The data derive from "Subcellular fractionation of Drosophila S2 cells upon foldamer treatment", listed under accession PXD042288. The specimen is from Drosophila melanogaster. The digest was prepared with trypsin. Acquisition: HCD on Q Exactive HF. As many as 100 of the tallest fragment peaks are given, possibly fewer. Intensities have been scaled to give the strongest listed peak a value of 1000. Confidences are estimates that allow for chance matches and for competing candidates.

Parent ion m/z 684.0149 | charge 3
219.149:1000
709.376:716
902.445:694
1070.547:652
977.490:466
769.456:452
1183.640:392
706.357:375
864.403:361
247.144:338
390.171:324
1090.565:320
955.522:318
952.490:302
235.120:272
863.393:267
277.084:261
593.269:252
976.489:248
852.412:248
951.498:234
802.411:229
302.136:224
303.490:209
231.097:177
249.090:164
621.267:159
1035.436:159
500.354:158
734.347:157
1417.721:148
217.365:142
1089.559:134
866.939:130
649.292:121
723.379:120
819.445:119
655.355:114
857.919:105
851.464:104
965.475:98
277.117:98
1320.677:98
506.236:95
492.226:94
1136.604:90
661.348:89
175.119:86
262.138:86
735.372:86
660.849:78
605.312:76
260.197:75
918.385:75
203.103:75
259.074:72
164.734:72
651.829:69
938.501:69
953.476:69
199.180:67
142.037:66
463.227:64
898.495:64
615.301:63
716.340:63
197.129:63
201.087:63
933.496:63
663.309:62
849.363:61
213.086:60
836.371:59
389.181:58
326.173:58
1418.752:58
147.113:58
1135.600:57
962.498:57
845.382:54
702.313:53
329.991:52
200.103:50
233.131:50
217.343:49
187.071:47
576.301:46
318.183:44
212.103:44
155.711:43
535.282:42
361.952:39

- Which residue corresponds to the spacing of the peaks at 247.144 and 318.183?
  The distance between the peaks is 71.039, which fits the residue mass of alanine (A), 71.037.

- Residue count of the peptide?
  19 amino acid residues.

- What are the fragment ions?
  {"175.119": "y1 +R", "500.354": "y4 +LIV", "769.456": "y7 +PGD", "898.495": "y8 +E", "955.522": "y9 +G", "1070.547": "y10 +D", "1183.640": "y11 +I", "1320.677": "y12 +H", "660.849": "y12(2+)", "1417.721": "y13 +P", "709.376": "y13(2+)", "802.411": "y15(2+) +GE", "866.939": "y16(2+) +E", "902.445": "y17(2+) +A", "247.144": "b2 +FV", "318.183": "b3 +A", "938.501": "y9-NH3", "857.919": "y16-H2O(2+)", "219.149": "a2", "463.227": "int PHID", "649.292": "int PHIDGE", "661.348": "y12(2+)+i"}

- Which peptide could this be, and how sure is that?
  FVAEGEPHIDGEPGDLIVR
Estimated confidence: very strong, 99%

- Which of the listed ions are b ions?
  b2 and b3.

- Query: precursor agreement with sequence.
  The calculated value is m/z 684.0128, and the resulting error is +3.0 ppm.

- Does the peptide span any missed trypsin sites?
  The peptide contains none.